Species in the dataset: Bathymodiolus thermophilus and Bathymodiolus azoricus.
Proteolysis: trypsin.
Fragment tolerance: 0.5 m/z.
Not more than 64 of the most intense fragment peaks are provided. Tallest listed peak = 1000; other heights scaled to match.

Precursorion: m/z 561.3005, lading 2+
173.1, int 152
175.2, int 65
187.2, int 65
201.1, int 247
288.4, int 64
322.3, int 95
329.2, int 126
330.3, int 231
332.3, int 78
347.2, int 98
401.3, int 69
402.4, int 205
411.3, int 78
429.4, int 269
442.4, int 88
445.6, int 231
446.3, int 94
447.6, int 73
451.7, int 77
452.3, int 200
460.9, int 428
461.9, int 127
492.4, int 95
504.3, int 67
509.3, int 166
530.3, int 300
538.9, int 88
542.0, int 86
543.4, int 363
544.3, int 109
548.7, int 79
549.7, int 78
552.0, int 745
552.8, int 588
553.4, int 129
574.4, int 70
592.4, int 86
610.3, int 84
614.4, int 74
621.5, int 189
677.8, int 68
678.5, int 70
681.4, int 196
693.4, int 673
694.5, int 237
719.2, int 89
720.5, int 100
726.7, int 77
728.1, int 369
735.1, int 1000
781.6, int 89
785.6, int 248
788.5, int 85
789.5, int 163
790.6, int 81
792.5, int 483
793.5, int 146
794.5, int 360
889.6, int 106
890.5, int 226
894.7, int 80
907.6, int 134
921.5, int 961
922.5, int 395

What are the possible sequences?
TVEVYQNLR [0.99]

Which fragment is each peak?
{"175.2": "y1+ +R", "288.4": "y2+ +L", "402.4": "y3+ +N", "530.3": "y4+ +Q", "693.4": "y5+ +Y", "792.5": "y6+ +V", "921.5": "y7+ +E", "201.1": "b2+ +TV", "330.3": "b3+ +E", "429.4": "b4+ +V", "592.4": "b5+ +Y", "720.5": "b6+ +Q", "411.3": "b4-H2O+", "574.4": "b5-H2O+", "173.1": "a2+", "401.3": "a4+", "552.0": "parent-H2O++", "694.5": "y5+ 13C", "793.5": "y6+ 13C", "922.5": "y7+ 13C"}

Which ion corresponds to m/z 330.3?
The ion at m/z 330.3 is b3+, corresponding to the first 3 residues (TVE), charge 1+.

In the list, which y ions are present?
y1, y2, y3, y4, y5, y6 and y7.